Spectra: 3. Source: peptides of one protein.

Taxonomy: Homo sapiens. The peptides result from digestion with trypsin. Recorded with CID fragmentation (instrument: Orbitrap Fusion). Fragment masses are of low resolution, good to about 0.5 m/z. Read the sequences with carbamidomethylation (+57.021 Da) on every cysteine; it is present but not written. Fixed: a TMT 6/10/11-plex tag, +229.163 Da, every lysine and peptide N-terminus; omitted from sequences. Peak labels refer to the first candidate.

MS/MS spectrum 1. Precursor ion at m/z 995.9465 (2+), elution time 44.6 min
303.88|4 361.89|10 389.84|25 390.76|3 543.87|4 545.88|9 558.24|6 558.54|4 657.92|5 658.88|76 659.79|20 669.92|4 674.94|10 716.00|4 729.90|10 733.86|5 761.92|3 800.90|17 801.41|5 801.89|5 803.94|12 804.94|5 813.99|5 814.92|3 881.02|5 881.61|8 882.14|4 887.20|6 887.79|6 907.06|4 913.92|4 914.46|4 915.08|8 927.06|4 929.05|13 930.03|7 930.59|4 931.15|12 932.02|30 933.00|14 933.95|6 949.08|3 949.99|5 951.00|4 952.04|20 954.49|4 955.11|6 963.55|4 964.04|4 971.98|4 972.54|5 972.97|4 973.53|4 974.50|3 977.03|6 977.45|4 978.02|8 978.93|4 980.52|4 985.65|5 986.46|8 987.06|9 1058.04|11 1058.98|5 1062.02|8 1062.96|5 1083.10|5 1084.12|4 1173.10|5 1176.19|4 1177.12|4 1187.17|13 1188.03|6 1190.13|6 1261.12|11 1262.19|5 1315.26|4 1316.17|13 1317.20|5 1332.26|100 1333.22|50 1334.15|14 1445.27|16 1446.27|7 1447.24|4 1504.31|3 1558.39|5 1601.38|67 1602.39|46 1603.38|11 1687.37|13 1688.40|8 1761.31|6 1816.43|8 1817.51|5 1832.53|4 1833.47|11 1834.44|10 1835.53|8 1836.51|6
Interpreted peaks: 303.88 (y2+ +ER) | 545.88 (y4+ +LE) | 674.94 (y5+ +E) | 803.94 (y6+ +E) | 1062.02 (y8+ +EE) | 1190.13 (y9+ +Q) | 1261.12 (y10+ +A) | 1332.26 (y11+ +A) | 1504.31 (y13+ +GD) | 1601.38 (y14+ +P) | 389.84 (b1+ +C) | 543.87 (b3+ +PG) | 658.88 (b4+ +D) | 729.90 (b5+ +A) | 929.05 (b7+ +AQ) | 1058.04 (b8+ +E) | 1187.17 (b9+ +E) | 1316.17 (b10+ +E) | 1445.27 (b11+ +E) | 1558.39 (b12+ +L) | 1687.37 (b13+ +E) | 1816.43 (b14+ +E) | 915.08 (y7-H2O+) | 1173.10 (y9-NH3+) | 1315.26 (y11-NH3+) | 361.89 (a1+) | 800.90 (b6+ or y14++) | 390.76 (b1+ 13C) | 659.79 (b4+ 13C) | 804.94 (y6+ 13C) | 930.03 (b7+ 13C) | 1058.98 (b8+ 13C) | 1062.96 (y8+ 13C) | 1188.03 (b9+ 13C) | 1262.19 (y10+ 13C) | 1317.20 (b10+ 13C) | 1333.22 (y11+ 13C) | 1446.27 (b11+ 13C) | 1602.39 (y14+ 13C) | 1688.40 (b13+ 13C) | 1817.51 (b14+ 13C)
Best match: CPGDAAQEEEELEER
Estimated probability: 0.99

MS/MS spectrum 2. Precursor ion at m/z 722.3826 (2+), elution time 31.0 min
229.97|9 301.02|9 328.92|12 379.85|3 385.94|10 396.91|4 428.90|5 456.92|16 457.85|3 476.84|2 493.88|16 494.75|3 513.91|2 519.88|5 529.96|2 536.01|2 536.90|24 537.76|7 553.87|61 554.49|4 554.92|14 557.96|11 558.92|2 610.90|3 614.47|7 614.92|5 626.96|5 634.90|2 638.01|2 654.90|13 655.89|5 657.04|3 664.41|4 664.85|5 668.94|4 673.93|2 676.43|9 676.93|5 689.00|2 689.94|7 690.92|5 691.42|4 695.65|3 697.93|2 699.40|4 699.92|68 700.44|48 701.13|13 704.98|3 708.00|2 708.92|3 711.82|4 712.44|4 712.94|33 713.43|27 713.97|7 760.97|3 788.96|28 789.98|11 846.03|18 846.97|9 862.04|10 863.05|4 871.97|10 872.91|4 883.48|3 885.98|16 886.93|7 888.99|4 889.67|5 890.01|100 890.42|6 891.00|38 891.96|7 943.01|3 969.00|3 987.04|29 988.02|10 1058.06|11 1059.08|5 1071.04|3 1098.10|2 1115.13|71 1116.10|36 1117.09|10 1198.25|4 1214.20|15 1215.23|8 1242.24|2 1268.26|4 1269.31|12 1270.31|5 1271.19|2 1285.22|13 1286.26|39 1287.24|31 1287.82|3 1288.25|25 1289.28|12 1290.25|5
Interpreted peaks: 553.87 (y5+) | 654.90 (y6+ +T) | 885.98 (y8+ +CA) | 493.88 (y9++ +T) | 1058.06 (y10+ +A) | 1115.13 (y11+ +G) | 328.92 (b1+ +V) | 385.94 (b2+ +G) | 557.96 (b4+ +AT) | 788.96 (b6+ +CA) | 890.01 (b7+ +T) | 1198.25 (b10+ +PPN) | 1269.31 (b11+ +A) | 536.90 (y5-NH3+) | 638.01 (y6-NH3+) | 708.00 (y7-H2O+) | 708.92 (y7-NH3+) | 1098.10 (y11-NH3+) | 699.92 (b5-H2O+) | 871.97 (b7-H2O+) | 301.02 (a1+) | 428.90 (a3+) | 529.96 (a4+) | 689.94 (a5+) | 862.04 (a7+) | 456.92 (b3+ or y4+) | 987.04 (y9+ or b8+) | 712.94 (parent-H2O++) | 537.76 (y5-NH3+ 13C) | 558.92 (b4+ 13C) | 655.89 (y6+ 13C) | 789.98 (b6+ 13C) | 872.91 (b7-H2O+ 13C) | 886.93 (y8+ 13C) | 1059.08 (y10+ 13C) | 1116.10 (y11+ 13C) | 1270.31 (b11+ 13C)
Best match: VGATCATPPNAR
Estimated probability: 0.98

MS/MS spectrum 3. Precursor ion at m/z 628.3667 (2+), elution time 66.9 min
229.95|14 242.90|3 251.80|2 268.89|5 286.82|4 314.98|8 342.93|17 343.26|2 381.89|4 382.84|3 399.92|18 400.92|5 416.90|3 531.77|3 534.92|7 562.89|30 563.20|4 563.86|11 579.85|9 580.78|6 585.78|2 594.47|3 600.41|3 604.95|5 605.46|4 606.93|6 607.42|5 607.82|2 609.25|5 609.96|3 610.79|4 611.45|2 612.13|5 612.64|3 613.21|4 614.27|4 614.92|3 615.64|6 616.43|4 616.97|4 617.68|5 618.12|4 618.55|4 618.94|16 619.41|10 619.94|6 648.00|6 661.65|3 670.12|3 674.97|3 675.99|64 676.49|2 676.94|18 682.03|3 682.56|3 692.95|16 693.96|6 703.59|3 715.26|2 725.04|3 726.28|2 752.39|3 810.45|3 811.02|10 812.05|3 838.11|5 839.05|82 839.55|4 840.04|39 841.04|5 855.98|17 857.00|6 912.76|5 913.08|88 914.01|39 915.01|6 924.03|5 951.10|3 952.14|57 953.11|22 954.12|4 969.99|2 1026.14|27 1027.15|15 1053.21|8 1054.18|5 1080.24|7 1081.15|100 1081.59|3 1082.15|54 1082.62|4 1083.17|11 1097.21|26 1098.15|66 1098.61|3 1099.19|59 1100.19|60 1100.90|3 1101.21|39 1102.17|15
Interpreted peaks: 416.90 (y3+ +LER) | 579.85 (y4+ +Y) | 692.95 (y5+ +L) | 855.98 (y6+ +Y) | 913.08 (y7+ +G) | 342.93 (b1+ +L) | 399.92 (b2+ +G) | 562.89 (b3+ +Y) | 675.99 (b4+ +L) | 839.05 (b5+ +Y) | 952.14 (b6+ +L) | 1081.15 (b7+ +E) | 674.97 (y5-H2O+) | 838.11 (y6-H2O+) | 381.89 (b2-H2O+) | 314.98 (a1+) | 534.92 (a3+) | 618.94 (parent-H2O++) | 400.92 (b2+ 13C) | 693.96 (y5+ 13C) | 857.00 (y6+ 13C) | 914.01 (y7+ 13C) | 953.11 (b6+ 13C)
Best match: LGYLYLER
Estimated probability: 0.95

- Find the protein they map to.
  Chondroadherin-like protein (CHADL, Q6NUI6).

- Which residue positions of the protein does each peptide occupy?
  CPGDAAQEEEELEER (357-371), LGYLYLER (499-506), VGATCATPPNAR (697-708).

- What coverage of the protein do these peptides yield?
  The covered part amounts to 35 of 762 residues (5%).